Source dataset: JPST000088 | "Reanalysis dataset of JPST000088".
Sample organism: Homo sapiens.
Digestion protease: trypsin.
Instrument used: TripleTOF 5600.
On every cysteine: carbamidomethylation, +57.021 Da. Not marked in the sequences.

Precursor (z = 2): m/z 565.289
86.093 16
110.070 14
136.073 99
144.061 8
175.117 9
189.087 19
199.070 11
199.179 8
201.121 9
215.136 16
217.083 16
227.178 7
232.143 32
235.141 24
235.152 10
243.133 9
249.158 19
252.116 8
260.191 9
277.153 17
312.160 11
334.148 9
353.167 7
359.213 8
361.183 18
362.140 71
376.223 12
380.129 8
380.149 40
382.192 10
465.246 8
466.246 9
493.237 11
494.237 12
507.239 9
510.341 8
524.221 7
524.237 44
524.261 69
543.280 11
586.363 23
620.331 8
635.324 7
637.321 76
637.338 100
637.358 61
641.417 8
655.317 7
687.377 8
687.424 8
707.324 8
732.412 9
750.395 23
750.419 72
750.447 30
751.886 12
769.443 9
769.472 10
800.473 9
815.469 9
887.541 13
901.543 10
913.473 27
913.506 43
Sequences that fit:
- DTYLLYEGR, 99%
Elemental formula: C51H76N12O17
Calculated monoisotopic mass: 1128.5451 Da
Backbone bonds with an ion: 7 of 8
From protein: Translational activator of cytochrome c oxidase 1 (TACO1, Q9BSH4)
Protein positions: 133-141
Species: Homo sapiens
Measured neutral mass: 1128.563 Da
Order taken from the database: D1-T2
Matched peaks:
136.073,Y immonium
175.117,y1
189.087,a2
199.070,b2-H2O
217.083,b2
227.178,LL internal
232.143,y2
277.153,YL internal
361.183,y3
362.140,b3-H2O
380.149,b3
493.237,b4
524.237,y4
637.338,y5
732.412,y6-H2O
750.419,y6
913.473,y7